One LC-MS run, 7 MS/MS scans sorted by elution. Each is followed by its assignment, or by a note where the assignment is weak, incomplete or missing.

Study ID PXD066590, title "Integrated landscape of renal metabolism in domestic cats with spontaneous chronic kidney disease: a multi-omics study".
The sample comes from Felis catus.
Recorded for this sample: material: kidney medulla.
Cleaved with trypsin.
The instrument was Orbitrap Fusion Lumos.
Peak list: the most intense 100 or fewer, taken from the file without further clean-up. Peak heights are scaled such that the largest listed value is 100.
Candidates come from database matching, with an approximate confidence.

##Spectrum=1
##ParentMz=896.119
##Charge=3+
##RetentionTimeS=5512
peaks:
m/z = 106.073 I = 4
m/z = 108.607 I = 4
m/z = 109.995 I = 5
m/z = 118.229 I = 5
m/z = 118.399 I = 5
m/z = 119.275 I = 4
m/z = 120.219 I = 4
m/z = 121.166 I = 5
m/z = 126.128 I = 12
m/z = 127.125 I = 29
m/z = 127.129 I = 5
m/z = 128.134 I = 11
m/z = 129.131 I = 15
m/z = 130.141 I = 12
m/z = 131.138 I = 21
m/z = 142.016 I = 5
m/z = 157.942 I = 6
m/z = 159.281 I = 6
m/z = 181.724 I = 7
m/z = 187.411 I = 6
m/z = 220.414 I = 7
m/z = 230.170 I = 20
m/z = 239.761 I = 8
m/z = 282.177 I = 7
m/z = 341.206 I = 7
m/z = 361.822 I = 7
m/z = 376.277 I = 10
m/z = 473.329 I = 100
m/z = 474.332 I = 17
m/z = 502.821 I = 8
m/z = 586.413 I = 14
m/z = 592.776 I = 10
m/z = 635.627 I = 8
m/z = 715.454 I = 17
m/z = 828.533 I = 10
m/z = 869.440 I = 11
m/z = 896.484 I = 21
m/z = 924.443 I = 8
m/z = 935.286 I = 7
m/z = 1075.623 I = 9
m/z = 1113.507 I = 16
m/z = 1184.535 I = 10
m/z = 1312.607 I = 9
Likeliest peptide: K[TMT6plex]C[Carbamidomethyl]SYTEDAQC[Carbamidomethyl]IDGTIEIPK[TMT6plex], probability 0.90 or [TMT6plex]-KC[Carbamidomethyl]SYTEDAQC[Carbamidomethyl]IDGTIEIPK[TMT6plex], probability 0.05
Modified residues: a TMT 6/10/11-plex tag on K1, carbamidomethylation on C2, carbamidomethylation on C10 and a TMT 6/10/11-plex tag on K19; Explained intensity: 68%
Fragment matches (top candidate): 473.33 y2, 127.13 reporter ion, 131.14 reporter ion, 230.17 tag ion, 715.45 y4, 474.33 y2 iso1, 1113.51 b7, 129.13 reporter ion, 586.41 y3, 126.13 reporter ion, 130.14 reporter ion, 869.44 b5, 128.13 reporter ion, 1184.54 b8, 592.78 b8²⁺, 828.53 y5, 376.28 y1, 1312.61 b9, 127.13 reporter ion

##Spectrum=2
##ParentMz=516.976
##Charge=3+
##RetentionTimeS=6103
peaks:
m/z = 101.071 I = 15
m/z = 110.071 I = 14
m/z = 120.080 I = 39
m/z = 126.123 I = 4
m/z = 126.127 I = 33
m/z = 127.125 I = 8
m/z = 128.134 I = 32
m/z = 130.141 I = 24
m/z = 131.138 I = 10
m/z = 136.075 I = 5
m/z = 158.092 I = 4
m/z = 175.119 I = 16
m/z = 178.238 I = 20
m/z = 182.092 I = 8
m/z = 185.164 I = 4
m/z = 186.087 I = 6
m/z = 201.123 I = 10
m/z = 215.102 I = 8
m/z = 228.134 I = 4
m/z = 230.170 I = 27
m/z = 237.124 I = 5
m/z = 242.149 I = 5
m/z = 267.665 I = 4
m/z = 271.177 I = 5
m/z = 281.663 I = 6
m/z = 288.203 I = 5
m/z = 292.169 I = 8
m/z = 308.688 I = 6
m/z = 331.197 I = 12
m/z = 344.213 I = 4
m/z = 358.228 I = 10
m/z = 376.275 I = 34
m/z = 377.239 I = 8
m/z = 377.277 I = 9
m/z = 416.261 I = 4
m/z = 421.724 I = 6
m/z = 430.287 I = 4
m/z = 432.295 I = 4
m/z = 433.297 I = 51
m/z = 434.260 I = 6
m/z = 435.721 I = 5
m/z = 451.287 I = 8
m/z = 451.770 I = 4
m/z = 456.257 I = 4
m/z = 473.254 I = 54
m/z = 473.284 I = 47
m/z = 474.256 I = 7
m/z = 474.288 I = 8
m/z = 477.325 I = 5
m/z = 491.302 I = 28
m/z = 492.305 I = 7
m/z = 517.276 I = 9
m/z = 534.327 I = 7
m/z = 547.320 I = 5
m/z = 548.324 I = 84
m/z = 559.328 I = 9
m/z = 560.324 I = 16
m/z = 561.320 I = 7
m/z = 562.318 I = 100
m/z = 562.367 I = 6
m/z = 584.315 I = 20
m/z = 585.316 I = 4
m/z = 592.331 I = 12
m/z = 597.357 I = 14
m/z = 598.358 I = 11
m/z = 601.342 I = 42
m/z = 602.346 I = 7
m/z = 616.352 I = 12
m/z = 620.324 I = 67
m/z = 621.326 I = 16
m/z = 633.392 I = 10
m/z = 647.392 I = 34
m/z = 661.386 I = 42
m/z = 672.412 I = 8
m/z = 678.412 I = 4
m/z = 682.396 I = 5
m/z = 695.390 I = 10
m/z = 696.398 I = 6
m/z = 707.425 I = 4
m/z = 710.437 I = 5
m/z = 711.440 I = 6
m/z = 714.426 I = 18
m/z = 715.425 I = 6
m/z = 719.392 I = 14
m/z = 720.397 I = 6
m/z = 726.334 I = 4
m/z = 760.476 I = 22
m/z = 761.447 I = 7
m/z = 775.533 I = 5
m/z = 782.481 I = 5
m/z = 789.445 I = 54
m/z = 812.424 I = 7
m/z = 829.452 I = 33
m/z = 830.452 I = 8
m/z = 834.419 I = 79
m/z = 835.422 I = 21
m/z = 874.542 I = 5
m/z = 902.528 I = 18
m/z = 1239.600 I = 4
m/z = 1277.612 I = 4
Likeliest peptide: [TMT6plex]-FGQVQLVDGK[TMT6plex], probability 0.99
Modified residues: a TMT 6/10/11-plex tag on the N-terminus and a TMT 6/10/11-plex tag on K10; Explained intensity: 43%
Fragment matches: 562.32 b3, 548.32 y3, 789.45 b5, 433.30 y2, 661.39 b4, 120.08 F immonium, 647.39 y4, 376.28 y1, 126.13 reporter ion, 128.13 reporter ion, 230.17 tag ion, 130.14 reporter ion, 760.48 y5, 902.53 b6, 101.07 Q immonium, 131.14 reporter ion, 633.39 a4, 377.28 y1 iso1, 127.13 reporter ion, 377.24 b1, 534.33 a3, 761.45 a5, 434.26 b2, 126.12 reporter ion

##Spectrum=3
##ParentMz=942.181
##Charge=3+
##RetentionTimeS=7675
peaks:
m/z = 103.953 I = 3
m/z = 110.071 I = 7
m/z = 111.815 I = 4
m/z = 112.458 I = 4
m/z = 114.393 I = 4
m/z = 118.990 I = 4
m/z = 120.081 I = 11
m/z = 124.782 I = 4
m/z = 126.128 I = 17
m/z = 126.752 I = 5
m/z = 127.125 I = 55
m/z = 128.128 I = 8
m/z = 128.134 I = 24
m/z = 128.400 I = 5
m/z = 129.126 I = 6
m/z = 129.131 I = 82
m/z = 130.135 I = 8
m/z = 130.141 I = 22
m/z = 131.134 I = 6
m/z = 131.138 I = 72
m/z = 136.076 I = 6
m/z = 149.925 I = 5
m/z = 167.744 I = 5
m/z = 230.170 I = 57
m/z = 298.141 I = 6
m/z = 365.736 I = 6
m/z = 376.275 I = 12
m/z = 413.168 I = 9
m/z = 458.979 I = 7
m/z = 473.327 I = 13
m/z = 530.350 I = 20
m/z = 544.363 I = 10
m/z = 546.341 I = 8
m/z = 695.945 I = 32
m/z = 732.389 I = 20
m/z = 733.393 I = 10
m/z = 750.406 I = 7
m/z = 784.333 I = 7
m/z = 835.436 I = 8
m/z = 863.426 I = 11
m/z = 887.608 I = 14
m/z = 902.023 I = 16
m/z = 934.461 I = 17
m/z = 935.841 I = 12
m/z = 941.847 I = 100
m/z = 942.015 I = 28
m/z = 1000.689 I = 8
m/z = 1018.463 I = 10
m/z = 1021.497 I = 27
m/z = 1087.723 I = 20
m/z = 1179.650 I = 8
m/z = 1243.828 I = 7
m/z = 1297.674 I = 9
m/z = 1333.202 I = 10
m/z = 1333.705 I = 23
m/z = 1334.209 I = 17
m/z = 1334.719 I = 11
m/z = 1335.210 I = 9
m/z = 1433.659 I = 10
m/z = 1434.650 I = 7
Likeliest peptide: [TMT6plex]-GPSFNMASPEADFGVSLK[TMT6plex]GPK[TMT6plex] selected as M+1, probability 0.99
Modified residues: a TMT 6/10/11-plex tag on the N-terminus, a TMT 6/10/11-plex tag on K18 and a TMT 6/10/11-plex tag on K21; Explained intensity: 78%
Fragment matches: 941.85 p³⁺, 129.13 reporter ion, 131.14 reporter ion, 230.17 tag ion, 127.13 reporter ion, 695.95 y9²⁺, 1021.50 b8, 128.13 reporter ion, 130.14 reporter ion, 732.39 b5, 530.35 y3, 1087.72 y6, 934.46 b7, 126.13 reporter ion, 902.02 y13²⁺, 887.61 y4, 473.33 y2, 376.28 y1, 935.84 p-H2O³⁺, 863.43 b6, 120.08 F immonium, 544.36 y6²⁺, 1433.66 b12, 733.39 b5 iso1, 413.17 internal PEAD, 1000.69 y5, 130.14 reporter ion, 128.13 reporter ion, 835.44 a6, 1434.65 b12 iso1, 1243.83 y8, 129.13 reporter ion, 298.14 internal PEA, 131.13 reporter ion

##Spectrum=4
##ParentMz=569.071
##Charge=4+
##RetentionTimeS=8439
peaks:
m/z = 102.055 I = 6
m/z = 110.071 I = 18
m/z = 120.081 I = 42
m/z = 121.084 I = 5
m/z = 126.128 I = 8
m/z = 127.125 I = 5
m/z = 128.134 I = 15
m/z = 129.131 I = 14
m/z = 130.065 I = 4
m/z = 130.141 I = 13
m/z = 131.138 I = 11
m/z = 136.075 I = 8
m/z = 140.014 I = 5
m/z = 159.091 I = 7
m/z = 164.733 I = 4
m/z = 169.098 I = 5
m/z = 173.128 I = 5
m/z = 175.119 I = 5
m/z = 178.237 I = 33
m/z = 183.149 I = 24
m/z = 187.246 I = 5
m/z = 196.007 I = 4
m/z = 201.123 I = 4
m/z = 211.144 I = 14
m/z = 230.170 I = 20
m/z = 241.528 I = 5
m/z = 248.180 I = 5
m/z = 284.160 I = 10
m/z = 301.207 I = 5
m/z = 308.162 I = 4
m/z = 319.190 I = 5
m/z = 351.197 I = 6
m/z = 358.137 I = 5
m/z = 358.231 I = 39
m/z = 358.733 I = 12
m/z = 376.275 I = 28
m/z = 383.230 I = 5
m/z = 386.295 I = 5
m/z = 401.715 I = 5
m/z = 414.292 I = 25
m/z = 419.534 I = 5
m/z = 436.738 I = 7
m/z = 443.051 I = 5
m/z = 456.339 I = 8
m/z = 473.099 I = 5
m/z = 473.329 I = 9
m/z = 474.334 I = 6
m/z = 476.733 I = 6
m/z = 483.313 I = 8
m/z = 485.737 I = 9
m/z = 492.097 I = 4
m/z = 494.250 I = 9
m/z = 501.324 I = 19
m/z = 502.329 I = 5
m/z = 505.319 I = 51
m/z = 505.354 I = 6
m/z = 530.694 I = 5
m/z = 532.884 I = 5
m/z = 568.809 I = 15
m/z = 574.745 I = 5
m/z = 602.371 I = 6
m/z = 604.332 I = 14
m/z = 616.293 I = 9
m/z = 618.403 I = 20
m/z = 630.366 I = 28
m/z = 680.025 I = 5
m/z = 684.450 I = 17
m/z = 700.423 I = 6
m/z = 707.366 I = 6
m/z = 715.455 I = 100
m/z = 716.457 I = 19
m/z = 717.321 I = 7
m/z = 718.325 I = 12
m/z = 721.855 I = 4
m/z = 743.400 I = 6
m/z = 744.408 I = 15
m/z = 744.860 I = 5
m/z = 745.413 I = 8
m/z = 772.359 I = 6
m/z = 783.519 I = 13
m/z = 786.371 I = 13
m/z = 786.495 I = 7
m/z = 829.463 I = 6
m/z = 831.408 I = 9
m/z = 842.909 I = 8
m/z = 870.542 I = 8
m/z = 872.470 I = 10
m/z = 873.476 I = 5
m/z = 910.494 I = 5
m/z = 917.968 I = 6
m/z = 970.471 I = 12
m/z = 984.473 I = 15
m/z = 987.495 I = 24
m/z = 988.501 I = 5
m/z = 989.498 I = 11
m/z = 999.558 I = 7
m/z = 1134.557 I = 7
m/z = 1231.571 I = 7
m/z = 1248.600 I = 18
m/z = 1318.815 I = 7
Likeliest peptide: [TMT6plex]-ALSENQDFNPLVPLEK[TMT6plex] selected as M+1, probability 0.99
Modified residues: a TMT 6/10/11-plex tag on the N-terminus and a TMT 6/10/11-plex tag on K16; Explained intensity: 61%
Fragment matches: 715.46 y4, 505.32 y2, 120.08 F immonium, 358.23 y4²⁺, 630.37 b4, 376.28 y1, 414.29 b2, 987.50 b7, 183.15 internal PL-CO, 618.40 y3, 230.17 tag ion, 716.46 y4 iso1, 501.32 b3, 1248.60 b9, 744.41 b5, 128.13 reporter ion, 129.13 reporter ion, 211.14 internal PL, 130.14 reporter ion, 358.73 y4²⁺ iso1, 970.47 b7-NH3, 131.14 reporter ion, 872.47 b6, 473.33 a3, 483.31 b3-H2O, 126.13 reporter ion, 745.41 b5 iso1, 1231.57 b9-NH3, 1134.56 b8, 602.37 a4, 474.33 a3 iso1, 102.06 E immonium, 502.33 b3 iso1, 127.13 reporter ion, 988.50 b7 iso1, 121.08 F immonium iso1, 873.48 b6 iso1, 358.14 internal NQD, 386.30 a2, 301.21 b1, 173.13 internal LS-CO, 201.12 internal LS

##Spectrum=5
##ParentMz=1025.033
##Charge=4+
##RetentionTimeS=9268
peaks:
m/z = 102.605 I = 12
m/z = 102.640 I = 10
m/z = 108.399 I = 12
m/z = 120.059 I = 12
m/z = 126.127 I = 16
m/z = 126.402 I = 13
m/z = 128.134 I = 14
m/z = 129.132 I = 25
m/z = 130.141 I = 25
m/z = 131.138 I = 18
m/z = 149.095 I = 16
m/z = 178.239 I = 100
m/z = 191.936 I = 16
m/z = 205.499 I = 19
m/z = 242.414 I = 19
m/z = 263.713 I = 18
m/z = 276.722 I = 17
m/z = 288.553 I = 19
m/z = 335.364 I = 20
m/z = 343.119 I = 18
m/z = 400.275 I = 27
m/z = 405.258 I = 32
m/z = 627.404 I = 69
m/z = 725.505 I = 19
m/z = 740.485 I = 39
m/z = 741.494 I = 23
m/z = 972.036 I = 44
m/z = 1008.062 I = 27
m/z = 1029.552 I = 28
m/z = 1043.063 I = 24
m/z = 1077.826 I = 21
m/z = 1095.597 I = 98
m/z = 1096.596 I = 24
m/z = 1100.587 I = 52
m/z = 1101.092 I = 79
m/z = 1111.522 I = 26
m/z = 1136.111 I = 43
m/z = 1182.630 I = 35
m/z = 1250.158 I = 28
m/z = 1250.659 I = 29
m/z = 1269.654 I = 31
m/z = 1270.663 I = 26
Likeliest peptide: [TMT6plex]-VAAGVLC[Carbamidomethyl]ELAQDK[TMT6plex]EAADAIDAEGASSPLMELLHSR selected as M+1, probability 0.90
Modified residues: a TMT 6/10/11-plex tag on the N-terminus, carbamidomethylation on C7 and a TMT 6/10/11-plex tag on K13; Explained intensity: 64%
Fragment matches: 1095.60 y9, 1101.09 b17²⁺ iso1, 627.40 b5, 1100.59 b17²⁺, 972.04 b14²⁺, 1136.11 b18²⁺, 740.49 b6, 1182.63 y10, 1269.65 y11, 1250.66 b20²⁺ iso1, 1029.55 b8, 1250.16 b20²⁺, 400.28 b2, 1270.66 y11 iso1, 130.14 reporter ion, 129.13 reporter ion, 1096.60 y9 iso1, 1043.06 b16²⁺, 741.49 b6 iso1, 131.14 reporter ion, 126.13 reporter ion, 128.13 reporter ion

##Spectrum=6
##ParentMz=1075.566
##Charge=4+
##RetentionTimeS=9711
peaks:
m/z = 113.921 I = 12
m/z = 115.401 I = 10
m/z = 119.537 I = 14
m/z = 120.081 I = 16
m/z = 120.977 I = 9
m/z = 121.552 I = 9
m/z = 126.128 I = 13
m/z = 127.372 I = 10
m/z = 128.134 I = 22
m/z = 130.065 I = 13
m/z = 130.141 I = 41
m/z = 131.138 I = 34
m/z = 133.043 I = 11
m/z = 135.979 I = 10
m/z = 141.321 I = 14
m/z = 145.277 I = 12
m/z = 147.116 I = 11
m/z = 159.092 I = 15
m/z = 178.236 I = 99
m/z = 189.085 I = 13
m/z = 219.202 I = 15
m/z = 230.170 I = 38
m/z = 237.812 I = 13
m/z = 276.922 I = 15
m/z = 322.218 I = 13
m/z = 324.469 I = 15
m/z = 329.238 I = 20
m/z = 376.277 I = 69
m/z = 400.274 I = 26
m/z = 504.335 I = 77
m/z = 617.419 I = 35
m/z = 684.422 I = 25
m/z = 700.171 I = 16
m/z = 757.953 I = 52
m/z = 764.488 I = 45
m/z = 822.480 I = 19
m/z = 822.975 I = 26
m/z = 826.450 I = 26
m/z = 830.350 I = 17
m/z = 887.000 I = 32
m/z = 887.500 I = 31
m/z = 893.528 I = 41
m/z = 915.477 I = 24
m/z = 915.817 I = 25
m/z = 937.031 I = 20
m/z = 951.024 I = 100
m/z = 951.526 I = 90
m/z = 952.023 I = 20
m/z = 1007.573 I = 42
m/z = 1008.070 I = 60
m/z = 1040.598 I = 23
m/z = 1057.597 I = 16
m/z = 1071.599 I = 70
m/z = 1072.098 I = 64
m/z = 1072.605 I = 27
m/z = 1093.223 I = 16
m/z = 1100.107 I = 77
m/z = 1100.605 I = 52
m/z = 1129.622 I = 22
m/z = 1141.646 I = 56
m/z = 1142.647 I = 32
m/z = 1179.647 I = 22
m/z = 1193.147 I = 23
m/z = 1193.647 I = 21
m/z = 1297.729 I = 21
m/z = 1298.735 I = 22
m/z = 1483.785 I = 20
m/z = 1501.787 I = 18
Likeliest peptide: [TMT6plex]-VAPDVDLK[TMT6plex]AFEEQLQGWC[Carbamidomethyl]QAAGEGVTFEFIQK[TMT6plex] selected as M+1, probability 0.99
Modified residues: a TMT 6/10/11-plex tag on the N-terminus, a TMT 6/10/11-plex tag on K8, carbamidomethylation on C18 and a TMT 6/10/11-plex tag on K32; Explained intensity: 74%
Fragment matches: 951.02 b13²⁺, 951.53 b13²⁺ iso1, 504.34 y2, 1100.11 b16²⁺, 1071.60 b15²⁺, 376.28 y1, 1072.10 b15²⁺ iso1, 1008.07 b14²⁺ iso1, 1141.65 y7, 1100.61 b16²⁺ iso1, 757.95 b10²⁺, 764.49 y4, 1007.57 b14²⁺, 130.14 reporter ion, 893.53 y5, 230.17 tag ion, 617.42 y3, 131.14 reporter ion, 1142.65 y7 iso1, 887.00 b12²⁺, 887.50 b12²⁺ iso1, 1072.61 b15²⁺ iso2, 822.98 b11²⁺ iso1, 400.27 b2, 826.45 b6, 684.42 b9²⁺, 1040.60 y6, 1193.15 b17²⁺, 128.13 reporter ion, 1298.74 y9 iso1, 1297.73 y9, 1193.65 b17²⁺ iso1, 329.24 b1, 952.02 b13²⁺ iso2, 822.48 b11²⁺, 120.08 F immonium, 159.09 W immonium, 126.13 reporter ion, 133.04 C(cam) immonium

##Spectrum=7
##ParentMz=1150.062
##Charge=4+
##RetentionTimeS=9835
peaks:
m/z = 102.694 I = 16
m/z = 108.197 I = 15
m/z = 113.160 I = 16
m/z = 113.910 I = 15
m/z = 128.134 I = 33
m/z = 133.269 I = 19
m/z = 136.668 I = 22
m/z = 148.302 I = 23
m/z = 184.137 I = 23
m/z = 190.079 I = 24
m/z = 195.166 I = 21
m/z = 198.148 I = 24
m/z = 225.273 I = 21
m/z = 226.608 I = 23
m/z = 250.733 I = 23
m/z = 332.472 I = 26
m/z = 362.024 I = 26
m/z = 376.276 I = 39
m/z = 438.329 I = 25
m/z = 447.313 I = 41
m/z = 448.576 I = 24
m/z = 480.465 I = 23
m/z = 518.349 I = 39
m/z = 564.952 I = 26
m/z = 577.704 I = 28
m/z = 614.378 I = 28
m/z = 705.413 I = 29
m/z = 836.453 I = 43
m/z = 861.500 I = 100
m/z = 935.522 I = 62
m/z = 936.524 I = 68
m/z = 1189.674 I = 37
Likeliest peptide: [TMT6plex]-NLTFMVGGVEDEFAAAQELLGC[Carbamidomethyl]M[Oxidation]GSNVVYC[Carbamidomethyl]GAVGTGQAAK[TMT6plex] selected as M+1, probability 0.60
Fragment matches: 861.50 y7, 936.52 b6 iso1, 935.52 b6, 836.45 b5, 447.31 y2, 518.35 y3, 376.28 y1, 128.13 reporter ion, 705.41 b4